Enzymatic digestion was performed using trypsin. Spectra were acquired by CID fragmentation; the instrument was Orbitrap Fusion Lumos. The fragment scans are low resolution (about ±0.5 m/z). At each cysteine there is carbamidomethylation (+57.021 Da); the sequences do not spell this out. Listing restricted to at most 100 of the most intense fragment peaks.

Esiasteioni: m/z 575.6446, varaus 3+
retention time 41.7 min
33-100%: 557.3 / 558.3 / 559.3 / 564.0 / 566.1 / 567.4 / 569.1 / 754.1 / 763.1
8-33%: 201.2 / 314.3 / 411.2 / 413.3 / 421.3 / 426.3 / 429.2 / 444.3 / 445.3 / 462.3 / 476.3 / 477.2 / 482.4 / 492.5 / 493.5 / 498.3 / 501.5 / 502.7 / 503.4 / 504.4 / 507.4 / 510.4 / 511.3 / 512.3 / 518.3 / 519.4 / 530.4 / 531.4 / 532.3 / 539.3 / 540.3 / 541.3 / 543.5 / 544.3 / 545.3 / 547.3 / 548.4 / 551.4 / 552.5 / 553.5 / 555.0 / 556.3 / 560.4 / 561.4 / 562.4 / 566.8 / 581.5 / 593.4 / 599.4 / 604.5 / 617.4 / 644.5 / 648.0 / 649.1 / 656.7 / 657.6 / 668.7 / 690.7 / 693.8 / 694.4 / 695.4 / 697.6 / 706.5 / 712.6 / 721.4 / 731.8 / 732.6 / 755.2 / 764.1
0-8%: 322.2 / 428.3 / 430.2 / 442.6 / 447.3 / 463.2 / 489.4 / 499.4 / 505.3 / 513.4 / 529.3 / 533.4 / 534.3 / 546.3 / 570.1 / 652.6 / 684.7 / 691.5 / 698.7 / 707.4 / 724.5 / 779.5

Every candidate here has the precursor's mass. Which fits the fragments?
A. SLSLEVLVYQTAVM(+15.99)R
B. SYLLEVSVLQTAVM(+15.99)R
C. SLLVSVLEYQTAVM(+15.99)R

The peptide is SLLVSVLEYQTAVM(+15.99)R (C). Count the b and y ions that match: 10 for A, 8 for B and 16 for C.

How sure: 99%
Fragment assignments: 201.2 (b2), 314.3 (b3), 322.2 (y2), 413.3 (b4), 421.3 (y3 or b8++), 507.4 (y8++), 564.0 (y9++), 566.8 (b10++), 593.4 (y5), 599.4 (b6), 617.4 (b11++), 706.5 (y12++), 721.4 (y6), 763.1 (y13++)